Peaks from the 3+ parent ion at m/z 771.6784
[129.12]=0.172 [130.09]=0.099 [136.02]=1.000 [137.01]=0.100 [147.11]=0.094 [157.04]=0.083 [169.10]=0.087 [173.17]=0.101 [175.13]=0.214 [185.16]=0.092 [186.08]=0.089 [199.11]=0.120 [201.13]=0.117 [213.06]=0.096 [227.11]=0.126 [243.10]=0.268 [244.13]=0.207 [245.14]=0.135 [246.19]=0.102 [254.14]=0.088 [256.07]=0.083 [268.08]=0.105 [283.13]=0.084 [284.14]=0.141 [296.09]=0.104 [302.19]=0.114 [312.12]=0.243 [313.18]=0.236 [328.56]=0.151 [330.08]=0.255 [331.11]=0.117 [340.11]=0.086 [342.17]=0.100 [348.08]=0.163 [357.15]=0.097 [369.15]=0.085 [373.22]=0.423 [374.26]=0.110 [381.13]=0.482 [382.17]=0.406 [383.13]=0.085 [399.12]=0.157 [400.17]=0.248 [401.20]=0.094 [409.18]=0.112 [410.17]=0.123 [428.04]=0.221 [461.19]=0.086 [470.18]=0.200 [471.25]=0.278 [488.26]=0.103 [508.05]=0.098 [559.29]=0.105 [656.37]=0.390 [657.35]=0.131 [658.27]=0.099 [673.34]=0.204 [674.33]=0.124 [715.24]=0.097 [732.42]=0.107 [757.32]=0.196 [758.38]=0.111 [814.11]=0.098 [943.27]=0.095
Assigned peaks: no ion series assigned
Matches: unidentified
Observed mass: 2312.013 Da

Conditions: The sample was obtained from Mus musculus. Measured on Orbitrap Fusion Lumos. Fragment masses are of low resolution, good to about 0.5 m/z.